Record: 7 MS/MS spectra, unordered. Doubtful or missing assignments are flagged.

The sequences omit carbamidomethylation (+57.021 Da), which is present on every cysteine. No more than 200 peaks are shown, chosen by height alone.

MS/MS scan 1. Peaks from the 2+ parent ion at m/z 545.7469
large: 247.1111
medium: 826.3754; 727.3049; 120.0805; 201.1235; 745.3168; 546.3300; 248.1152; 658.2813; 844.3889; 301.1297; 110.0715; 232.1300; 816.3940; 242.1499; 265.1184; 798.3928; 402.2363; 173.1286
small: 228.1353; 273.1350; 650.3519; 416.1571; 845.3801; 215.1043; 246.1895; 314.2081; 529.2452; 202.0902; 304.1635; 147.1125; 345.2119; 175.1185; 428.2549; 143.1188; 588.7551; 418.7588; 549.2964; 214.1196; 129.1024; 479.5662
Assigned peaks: [(247.11, "y2"), (826.38, "b7-H2O"), (727.30, "b6-H2O"), (745.32, "b6"), (248.12, "y2 iso1"), (658.28, "b5"), (844.39, "b7"), (301.13, "b2"), (110.07, "imm. H"), (816.39, "a7"), (273.14, "a2"), (416.16, "b3"), (529.25, "b4")]
Candidates, best first:
1) HYDLESVPM - 99%
Order not shown by the fragments: H1-Y2, P8-M9

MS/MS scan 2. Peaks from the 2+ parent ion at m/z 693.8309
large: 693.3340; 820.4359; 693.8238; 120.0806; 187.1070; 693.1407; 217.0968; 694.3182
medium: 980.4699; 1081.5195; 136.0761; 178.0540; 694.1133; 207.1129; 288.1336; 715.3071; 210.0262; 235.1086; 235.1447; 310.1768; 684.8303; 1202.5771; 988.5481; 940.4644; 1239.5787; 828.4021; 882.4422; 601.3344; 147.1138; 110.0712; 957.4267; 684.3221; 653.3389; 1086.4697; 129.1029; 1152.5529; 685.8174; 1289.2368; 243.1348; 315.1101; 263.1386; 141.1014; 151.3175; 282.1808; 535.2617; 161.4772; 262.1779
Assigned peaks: [(820.44, "y6"), (120.08, "imm. F"), (217.10, "b2-H2O"), (980.47, "y7"), (1081.52, "y8"), (136.08, "imm. Y"), (207.11, "a2"), (288.13, "b3-H2O"), (235.11, "b2"), (235.14, "VY-CO internal"), (310.18, "y2"), (684.83, "prec-H2O 2+"), (1239.58, "y10"), (147.11, "y1"), (129.10, "y1-H2O"), (1152.55, "y9"), (263.14, "VY internal")]
Candidates, best first:
1) FSATCPQWVYK - 99%
Order not shown by the fragments: P6-V9

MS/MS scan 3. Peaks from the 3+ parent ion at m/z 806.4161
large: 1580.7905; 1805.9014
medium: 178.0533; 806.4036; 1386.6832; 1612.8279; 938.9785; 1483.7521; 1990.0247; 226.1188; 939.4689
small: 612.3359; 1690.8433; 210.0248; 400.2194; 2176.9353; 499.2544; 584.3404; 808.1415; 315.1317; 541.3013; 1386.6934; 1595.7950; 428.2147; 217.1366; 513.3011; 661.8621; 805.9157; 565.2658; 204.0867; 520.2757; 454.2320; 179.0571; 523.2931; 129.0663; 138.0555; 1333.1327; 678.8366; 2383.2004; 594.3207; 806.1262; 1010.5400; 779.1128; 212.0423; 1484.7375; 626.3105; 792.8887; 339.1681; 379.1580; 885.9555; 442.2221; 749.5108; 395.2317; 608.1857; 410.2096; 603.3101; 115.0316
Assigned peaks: [(1580.79, "y15"), (1805.90, "y17"), (1386.68, "y13"), (938.98, "y18 2+"), (1483.75, "y14"), (1990.02, "y19"), (226.12, "PQ internal"), (612.34, "b7"), (1690.84, "y16-H2O"), (400.22, "a5"), (584.34, "a7"), (315.13, "b4"), (541.30, "b6"), (428.21, "b5"), (513.30, "a6"), (523.29, "b6-H2O"), (129.07, "b2"), (594.32, "b7-H2O"), (410.21, "b5-H2O")]
Candidates, best first:
1) GAEGILAPQPPPPQQHQERPGAAA - 90%
Order not shown by the fragments: G1-A2, E3-G4, P8-Q9, P12-A24

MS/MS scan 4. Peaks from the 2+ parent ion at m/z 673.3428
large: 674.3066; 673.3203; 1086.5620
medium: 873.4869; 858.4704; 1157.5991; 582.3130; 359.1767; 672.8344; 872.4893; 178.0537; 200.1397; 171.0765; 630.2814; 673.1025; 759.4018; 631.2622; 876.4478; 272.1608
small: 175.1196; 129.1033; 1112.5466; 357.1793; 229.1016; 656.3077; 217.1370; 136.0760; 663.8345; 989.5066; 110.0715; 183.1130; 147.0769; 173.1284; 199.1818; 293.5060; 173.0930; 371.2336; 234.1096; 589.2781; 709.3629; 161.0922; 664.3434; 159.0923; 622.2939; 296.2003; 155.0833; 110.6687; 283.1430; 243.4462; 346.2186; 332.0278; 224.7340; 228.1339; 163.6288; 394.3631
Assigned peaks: [(1086.56, "y9"), (858.47, "y7"), (1157.60, "y10"), (171.08, "b2-H2O"), (759.40, "y6"), (175.12, "y1"), (357.18, "b4"), (989.51, "y8"), (161.09, "a2")]
Candidates, best first:
1) TSAPMVDNELLR - 99%
Order not shown by the fragments: T1-S2, D7-L11

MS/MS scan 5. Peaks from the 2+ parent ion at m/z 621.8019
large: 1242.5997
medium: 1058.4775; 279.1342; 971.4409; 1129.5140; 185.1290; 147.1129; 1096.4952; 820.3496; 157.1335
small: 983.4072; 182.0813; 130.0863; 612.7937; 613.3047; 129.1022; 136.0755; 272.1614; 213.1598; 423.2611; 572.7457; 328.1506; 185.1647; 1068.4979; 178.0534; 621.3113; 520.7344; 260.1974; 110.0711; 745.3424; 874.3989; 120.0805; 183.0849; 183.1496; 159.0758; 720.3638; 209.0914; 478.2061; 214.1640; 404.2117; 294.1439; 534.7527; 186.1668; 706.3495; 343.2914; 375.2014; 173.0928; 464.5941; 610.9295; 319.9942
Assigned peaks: [(1242.60, "prec"), (1058.48, "y9"), (971.44, "y8"), (1129.51, "y10"), (185.13, "b2"), (147.11, "y1"), (1096.50, "b10"), (820.35, "b8"), (157.13, "a2"), (983.41, "b9"), (130.09, "y1-NH3"), (612.79, "prec-H2O 2+"), (129.10, "y1-H2O"), (136.08, "imm. Y"), (272.16, "b3"), (423.26, "y3"), (1068.50, "a10"), (520.73, "y9-H2O 2+"), (260.20, "y2"), (745.34, "y6"), (874.40, "y7"), (159.08, "AS internal")]
Candidates, best first:
1) IASPEGQDYLK and a sodium ion in place of a proton (+21.982 Da), position not fixed by the fragments - 90%

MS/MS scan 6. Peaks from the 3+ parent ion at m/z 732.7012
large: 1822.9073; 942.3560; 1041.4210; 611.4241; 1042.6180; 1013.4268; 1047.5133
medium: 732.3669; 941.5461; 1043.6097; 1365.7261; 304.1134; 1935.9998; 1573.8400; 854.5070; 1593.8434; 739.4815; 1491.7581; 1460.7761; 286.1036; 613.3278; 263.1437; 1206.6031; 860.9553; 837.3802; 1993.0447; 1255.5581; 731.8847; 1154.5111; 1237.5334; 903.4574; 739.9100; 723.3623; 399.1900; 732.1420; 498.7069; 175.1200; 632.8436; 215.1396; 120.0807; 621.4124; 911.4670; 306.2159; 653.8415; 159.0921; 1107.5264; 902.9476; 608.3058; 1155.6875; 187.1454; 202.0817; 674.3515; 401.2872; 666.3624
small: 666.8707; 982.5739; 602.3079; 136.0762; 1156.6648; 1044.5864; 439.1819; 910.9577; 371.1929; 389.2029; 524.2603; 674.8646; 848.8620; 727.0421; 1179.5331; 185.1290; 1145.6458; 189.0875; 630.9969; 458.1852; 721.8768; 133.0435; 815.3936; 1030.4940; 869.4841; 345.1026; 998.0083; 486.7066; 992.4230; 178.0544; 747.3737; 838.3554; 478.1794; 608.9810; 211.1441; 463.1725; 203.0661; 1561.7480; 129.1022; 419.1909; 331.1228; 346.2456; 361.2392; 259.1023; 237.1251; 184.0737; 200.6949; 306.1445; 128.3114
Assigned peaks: [(942.36, "b8"), (1041.42, "b9"), (611.42, "y5"), (1013.43, "a9"), (941.55, "y8"), (304.11, "TSD internal"), (854.51, "y7"), (739.48, "y6"), (286.10, "TSD-H2O internal"), (1255.56, "b11"), (1154.51, "b10"), (1237.53, "b11-H2O"), (175.12, "y1"), (306.22, "y5 2+"), (1155.69, "y10"), (401.29, "y3"), (133.04, "a1"), (463.17, "b8-NH3 2+"), (331.12, "SDQ internal")]
Candidates, best first:
1) CNLHMN(deam)GNVITSDQPILLR - 55%
2) CNLHMNGN(deam)VITSDQPILLR - 25%
3) CN(deam)LHMNGNVITSDQPILLR - 15%

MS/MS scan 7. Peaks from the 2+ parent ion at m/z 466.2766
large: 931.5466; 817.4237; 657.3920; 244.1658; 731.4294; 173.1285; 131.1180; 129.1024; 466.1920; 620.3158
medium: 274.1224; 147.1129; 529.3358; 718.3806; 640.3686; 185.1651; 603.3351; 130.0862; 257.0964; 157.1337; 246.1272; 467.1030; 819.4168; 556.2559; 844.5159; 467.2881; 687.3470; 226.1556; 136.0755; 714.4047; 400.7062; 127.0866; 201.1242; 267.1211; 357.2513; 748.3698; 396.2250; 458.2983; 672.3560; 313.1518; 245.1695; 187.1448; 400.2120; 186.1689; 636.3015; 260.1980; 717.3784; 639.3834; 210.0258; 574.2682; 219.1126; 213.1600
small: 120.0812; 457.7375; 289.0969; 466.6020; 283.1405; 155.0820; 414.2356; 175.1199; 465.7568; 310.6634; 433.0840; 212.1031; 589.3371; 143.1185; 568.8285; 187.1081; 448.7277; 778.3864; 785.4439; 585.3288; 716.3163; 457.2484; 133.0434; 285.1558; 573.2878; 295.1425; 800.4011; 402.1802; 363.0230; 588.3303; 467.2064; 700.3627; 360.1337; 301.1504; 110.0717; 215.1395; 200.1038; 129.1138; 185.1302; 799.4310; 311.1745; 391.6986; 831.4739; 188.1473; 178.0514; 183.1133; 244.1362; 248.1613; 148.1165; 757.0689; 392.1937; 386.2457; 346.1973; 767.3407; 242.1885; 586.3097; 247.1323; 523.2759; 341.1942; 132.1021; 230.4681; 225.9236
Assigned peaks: [(931.55, "prec"), (731.43, "y6"), (173.13, "a2"), (129.10, "y1-H2O"), (147.11, "y1"), (603.34, "y5"), (130.09, "y1-NH3"), (556.26, "b5-NH3"), (844.52, "y7"), (714.40, "y6-NH3"), (201.12, "b2"), (672.36, "b6"), (260.20, "y2"), (785.44, "b7"), (585.33, "y5-H2O"), (573.29, "b5"), (183.11, "b2-H2O"), (148.12, "y1 iso1"), (242.19, "y2-H2O"), (586.31, "y5-NH3")]
Candidates, best first:
1) SLKDEVLK - 99%
Order not shown by the fragments: D4-E5

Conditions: The origin of the sample is Homo sapiens. The study asks how the ubiquitin ligase adaptor SPOP modifies ZMYND8 in clear cell renal cell carcinoma and drives mTOR inhibitor resistance. For this dataset, tagged ZMYND8 was co-expressed with ubiquitin and SPOP in 293T cells and immunopurified (anti-HA or anti-Flag) to map ubiquitination sites. 293T cells expressing HA- or Flag-tagged ZMYND8, ubiquitin and SPOP; anti-HA/anti-Flag agarose pull-down, SDS elution, trypsin digestion; EASY-nLC 1200 reversed-phase nanoLC, Orbitrap Exploris 480, HCD MS/MS, data-dependent acquisition. The protease used was trypsin. Multiply charged fragments may be listed at their singly charged m/z, since the data were charge-deconvoluted.